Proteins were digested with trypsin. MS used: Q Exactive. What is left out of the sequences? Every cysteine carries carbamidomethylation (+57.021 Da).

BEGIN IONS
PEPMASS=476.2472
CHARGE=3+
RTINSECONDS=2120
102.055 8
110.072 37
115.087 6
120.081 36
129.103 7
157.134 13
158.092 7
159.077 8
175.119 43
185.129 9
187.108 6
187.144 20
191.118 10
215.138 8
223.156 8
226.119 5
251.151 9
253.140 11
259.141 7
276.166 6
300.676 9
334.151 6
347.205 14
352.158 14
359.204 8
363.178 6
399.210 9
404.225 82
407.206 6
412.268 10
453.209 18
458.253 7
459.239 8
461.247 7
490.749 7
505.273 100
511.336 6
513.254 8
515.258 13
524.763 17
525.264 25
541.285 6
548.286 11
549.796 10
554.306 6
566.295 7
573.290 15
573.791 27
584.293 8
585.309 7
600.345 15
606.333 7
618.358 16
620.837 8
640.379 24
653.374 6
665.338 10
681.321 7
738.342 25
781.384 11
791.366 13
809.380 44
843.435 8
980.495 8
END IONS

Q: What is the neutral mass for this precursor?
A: It comes to 1425.720 Da, via (m/z − 1.00728) × 3.

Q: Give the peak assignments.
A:
y1 +R	175.119
y2 +T	276.166
y3 +A	347.205
y4 +G	404.225
y5 +T	505.273
y5(2+)	253.140
y6 +L	618.358
b3 +DVH	352.158
b4 +T	453.209
b5 +I	566.295
b6 +D	681.321
b7 +G	738.342
b8 +A	809.380
y1-NH3	158.092
y2-NH3	259.141
y6-H2O	600.345
y6-H2O(2+)	300.676
y9-H2O	843.435
b3-H2O	334.151
b5-H2O	548.286
b8-H2O	791.366
a2	187.108
a8	781.384
int AL-CO	157.134
int TG	159.077
int AL	185.129
int TI-CO	187.144
int TI	215.138
H immonium	110.072

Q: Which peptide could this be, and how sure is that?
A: DVHTIDGALTGATR (confident)

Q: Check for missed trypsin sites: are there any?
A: No site was missed.

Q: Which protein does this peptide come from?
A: N-acetylglucosamine-6-phosphate deacetylase (nagD, Q0RCK1), residues 276 to 289.

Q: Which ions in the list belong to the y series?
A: y1, y2, y3, y4, y5 and y6.

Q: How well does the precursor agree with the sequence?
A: The m/z should be 476.2477 in theory, so the error is -1.0 ppm.